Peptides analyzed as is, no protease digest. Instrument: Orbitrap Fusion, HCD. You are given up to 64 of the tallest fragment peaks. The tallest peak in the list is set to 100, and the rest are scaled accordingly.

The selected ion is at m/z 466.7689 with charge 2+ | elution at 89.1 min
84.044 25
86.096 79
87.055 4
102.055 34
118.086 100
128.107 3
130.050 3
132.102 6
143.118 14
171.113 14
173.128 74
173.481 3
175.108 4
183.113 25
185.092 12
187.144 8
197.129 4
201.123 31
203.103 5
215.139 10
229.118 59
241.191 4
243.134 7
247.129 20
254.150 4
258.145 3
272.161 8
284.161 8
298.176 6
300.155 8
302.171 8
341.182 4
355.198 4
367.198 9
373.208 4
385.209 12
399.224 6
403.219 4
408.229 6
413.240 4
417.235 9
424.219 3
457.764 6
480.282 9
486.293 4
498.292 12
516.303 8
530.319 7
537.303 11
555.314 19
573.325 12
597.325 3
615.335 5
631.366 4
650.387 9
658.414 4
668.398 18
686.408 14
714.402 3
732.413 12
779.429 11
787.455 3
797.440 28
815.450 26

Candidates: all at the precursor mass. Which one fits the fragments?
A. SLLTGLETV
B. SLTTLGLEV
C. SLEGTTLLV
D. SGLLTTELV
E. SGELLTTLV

Answer: B (SLTTLGLEV). A count of matched b and y ions gives 5 for A, 13 for B, 4 for C, 4 for D and 2 for E.

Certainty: 0.99
Peak annotations: 84.044 [imm(E-H2O)], 86.096 [imm(L/I)], 102.055 [imm(E)], 118.086 [y1], 143.118 [int. LG-CO], 171.113 [int. LG], 173.128 [a2], 175.108 [int. TT-CO], 183.113 [b2-H2O], 185.092 [int. TT-H2O], 187.144 [int. LT-CO], 197.129 [int. LT-H2O], 201.123 [b2], 203.103 [int. TT], 215.139 [int. LT], 229.118 [y2-H2O], 243.134 [int. LE], 247.129 [y2], 254.150 [int. TLG-H2O], 272.161 [int. TLG], 284.161 [b3-H2O], 300.155 [int. GLE], 302.171 [b3], 373.208 [int. TTLG], 385.209 [b4-H2O], 399.224 [y4-H2O], 403.219 [b4], 413.240 [int. LGLE], 417.235 [y4], 457.764 [p-H2O++], 498.292 [b5-H2O], 516.303 [b5], 530.319 [y5], 555.314 [b6-H2O], 573.325 [b6], 631.366 [y6], 658.414 [a7], 668.398 [b7-H2O], 686.408 [b7], 714.402 [y7-H2O], 732.413 [y7], 787.455 [a8], 797.440 [b8-H2O], 815.450 [b8]